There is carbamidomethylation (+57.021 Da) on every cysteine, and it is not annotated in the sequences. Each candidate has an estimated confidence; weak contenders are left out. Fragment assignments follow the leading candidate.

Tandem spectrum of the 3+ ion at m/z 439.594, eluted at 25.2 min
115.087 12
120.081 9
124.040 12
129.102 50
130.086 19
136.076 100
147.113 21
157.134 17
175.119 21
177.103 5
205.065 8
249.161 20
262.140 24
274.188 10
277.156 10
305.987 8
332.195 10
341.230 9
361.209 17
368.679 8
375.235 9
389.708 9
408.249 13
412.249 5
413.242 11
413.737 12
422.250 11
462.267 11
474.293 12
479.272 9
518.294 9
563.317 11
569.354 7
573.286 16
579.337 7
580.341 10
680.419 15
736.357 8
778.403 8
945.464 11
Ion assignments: y1 at 147.11, y2 at 262.14, y3 at 361.21, y4 at 474.29, b3 at 341.23, b6 at 680.42, b7^2 at 422.25, y1-H2O at 129.10, y1-NH3 at 130.09, b7-H2O^2 at 413.24, b7-NH3^2 at 413.74, a2 at 157.13, internal YI-CO at 249.16, internal YI at 277.16, imm Y at 136.08
Candidate sequences:
  AIRPNKYIVDK (confidence 0.99)
Elemental formula: C60H101N17O16 | Calculated mass: 1315.7612 Da | Explained intensity: 59% | Protein: SpoOJ/ParA/ParB/repB family protein (CD630_09960, Q18AJ7) | Location: 9-19 | Residues the ladder does not order: A1-R3, P4-K6

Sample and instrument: The sample under study is from Clostridioides difficile 630. Sample details: strain: 630; material: spores; extract: total spore proteins, urea 8 M. Protease: trypsin. Fragmentation by HCD; spectra measured on Q Exactive HF.